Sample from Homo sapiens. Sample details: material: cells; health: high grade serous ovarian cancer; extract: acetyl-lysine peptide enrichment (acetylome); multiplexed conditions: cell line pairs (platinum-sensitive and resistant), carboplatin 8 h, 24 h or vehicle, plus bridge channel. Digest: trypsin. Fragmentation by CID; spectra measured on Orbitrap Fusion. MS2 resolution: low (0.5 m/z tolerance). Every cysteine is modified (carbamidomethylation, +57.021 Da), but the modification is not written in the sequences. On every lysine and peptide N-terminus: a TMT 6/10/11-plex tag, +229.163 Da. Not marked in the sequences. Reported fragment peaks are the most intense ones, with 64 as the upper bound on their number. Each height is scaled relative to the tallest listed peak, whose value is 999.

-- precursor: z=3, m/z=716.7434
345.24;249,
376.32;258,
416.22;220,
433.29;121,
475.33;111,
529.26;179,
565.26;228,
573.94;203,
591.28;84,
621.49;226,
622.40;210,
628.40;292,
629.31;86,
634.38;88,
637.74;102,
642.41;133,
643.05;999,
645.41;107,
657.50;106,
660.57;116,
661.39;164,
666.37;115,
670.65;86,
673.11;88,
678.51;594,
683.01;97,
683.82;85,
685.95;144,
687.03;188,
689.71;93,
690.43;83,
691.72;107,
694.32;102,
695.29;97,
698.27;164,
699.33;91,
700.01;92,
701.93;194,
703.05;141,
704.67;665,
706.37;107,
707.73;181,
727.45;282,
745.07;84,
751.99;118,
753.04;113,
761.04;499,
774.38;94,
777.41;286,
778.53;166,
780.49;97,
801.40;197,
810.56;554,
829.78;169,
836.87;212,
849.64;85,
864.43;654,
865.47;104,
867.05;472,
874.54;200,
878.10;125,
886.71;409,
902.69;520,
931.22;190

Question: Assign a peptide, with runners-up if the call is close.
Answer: TIFWSPQGQFVVLAGLR
Chance of being right: 99%
Alternative assignments: n/a

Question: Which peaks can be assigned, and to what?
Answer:
y3	345.24
y4	416.22
y5	529.26
y6	628.40
y7	727.45
y8	874.54
y12^2	643.05
b3	591.28
b4	777.41
b5	864.43
b8^2	573.94
b11^2	761.04
b12^2	810.56
b13^2	867.05
b14^2	902.69
b15^2	931.22
y6 M+1	629.31
b4 M+1	778.53
b5 M+1	865.47

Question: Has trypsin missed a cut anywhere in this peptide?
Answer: No missed cleavages.